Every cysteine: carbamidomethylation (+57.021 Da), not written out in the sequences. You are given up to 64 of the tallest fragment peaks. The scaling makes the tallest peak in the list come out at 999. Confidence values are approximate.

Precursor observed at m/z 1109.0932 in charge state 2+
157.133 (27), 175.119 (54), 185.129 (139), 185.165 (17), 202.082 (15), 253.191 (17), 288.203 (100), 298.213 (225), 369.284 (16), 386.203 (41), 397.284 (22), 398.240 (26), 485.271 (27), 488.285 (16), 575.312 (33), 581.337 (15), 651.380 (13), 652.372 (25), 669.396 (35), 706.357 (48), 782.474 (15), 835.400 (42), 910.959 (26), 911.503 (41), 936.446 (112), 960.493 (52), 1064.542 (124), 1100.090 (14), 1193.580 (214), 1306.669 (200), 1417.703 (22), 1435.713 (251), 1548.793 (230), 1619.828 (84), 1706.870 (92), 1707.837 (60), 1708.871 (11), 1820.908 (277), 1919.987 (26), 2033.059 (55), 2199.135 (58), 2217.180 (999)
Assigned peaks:
m/z 157.13: a2
m/z 175.12: y1
m/z 185.13: b2
m/z 202.08: int(NS)
m/z 288.20: y2
m/z 298.21: b3
m/z 369.28: a4
m/z 386.20: int(NSAL)
m/z 397.28: b4
m/z 398.24: int(ALVN)
m/z 488.29: y4
m/z 575.31: y5
m/z 581.34: b6-NH3
m/z 651.38: b7-H2O
m/z 652.37: b7-NH3
m/z 669.40: b7
m/z 706.36: y6
m/z 782.47: b8
m/z 835.40: y7
m/z 910.96: y16++
m/z 936.45: y8
m/z 960.49: y17++
m/z 1064.54: y9
m/z 1100.09: prec-H2O++
m/z 1193.58: y10
m/z 1306.67: y11
m/z 1417.70: y12-H2O
m/z 1435.71: y12
m/z 1548.79: y13
m/z 1619.83: y14
m/z 1706.87: y15
m/z 1820.91: y16
m/z 1919.99: y17
m/z 2033.06: y18
m/z 2217.18: prec
Suggested sequence: IALVNSALEIEKTEMSAEIR
Posterior probability: 99%
Other candidates: none in contention
Mods: none | Monoisotopic mass: 2216.1722 Da | Error: -0.2 ppm | Explained intensity: 94% | Bonds covered: 17 of 19 | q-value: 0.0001 | Species: Nitrososphaera viennensis | Observed mass: 2216.172 Da | Order not fixed by the main ion series: I1-A2, A17-E18

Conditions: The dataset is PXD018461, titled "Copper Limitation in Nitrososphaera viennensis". Sample from Nitrososphaera viennensis EN76. The sample: strain: EN76; material: cells; treatment: copper limitation (TETA chelator); time: 13 days; extract: TRIzol protein extract. Enzyme used for proteolysis: trypsin. Measured on Q Exactive Plus. Peaks come from MaxQuant's processed lists, in which most multiply charged fragments are given as 1+.